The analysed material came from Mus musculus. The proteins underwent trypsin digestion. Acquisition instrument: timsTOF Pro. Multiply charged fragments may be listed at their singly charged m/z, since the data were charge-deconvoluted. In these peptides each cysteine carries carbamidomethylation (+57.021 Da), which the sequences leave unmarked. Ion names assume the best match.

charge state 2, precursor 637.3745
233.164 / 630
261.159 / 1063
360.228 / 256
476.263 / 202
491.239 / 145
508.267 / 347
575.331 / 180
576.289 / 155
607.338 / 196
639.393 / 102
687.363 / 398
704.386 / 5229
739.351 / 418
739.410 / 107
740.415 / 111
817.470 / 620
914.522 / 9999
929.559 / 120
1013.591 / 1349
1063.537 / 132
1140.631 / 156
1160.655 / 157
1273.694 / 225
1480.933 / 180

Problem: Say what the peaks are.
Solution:
233.164  a(2)
261.159  b(2)
360.228  b(3)
491.239  y(3)-NH3
508.267  y(3)
607.338  y(4)
687.363  y(5)-NH3
704.386  y(5)
740.415  internal PIPVWF
817.470  y(6)
914.522  y(7)
1013.591  y(8)
1160.655  y(9)

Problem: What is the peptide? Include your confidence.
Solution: IFVPIPVWFR
Match confidence: 99%